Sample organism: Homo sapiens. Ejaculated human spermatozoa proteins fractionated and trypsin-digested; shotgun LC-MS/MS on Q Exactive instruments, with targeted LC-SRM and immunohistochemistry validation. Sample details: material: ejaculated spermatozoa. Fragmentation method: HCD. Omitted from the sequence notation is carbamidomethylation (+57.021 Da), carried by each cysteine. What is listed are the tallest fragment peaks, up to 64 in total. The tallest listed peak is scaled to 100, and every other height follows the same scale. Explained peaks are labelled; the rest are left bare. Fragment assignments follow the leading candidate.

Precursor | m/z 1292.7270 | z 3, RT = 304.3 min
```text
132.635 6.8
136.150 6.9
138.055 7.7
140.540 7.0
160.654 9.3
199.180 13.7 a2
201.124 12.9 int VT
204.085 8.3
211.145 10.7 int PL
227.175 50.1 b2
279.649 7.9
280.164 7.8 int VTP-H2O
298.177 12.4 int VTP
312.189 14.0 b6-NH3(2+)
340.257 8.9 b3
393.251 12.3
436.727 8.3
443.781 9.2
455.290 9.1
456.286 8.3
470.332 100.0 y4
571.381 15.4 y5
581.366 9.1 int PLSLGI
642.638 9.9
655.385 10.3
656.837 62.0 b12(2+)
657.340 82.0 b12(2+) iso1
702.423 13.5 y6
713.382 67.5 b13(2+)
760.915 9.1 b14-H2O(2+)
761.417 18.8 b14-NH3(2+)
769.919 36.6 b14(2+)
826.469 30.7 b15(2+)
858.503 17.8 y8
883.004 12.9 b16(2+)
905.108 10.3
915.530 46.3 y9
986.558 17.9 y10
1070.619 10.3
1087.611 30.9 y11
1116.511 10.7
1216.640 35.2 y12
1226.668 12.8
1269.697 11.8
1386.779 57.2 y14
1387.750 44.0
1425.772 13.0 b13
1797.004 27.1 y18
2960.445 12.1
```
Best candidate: ILIGDKSENVQDLLLLDVTPLSLGIETAGGVMTPLIK
Probability correct: 90%
Modified residues: none; Chemical formula: C174H299N41O55S; Monoisotopic mass: 3875.1581 Da; Mass error: +0.3 ppm; Share of listed intensity explained: 78%; Backbone bonds with an ion: 17 of 36; Source protein: Heat shock-related 70 kDa protein 2 (HSPA2, P54652); Organism: Homo sapiens; Residues whose order the peaks leave open: G4-D12, D17-T19, P20-L23, G24-I25, G30-V31, P34-K37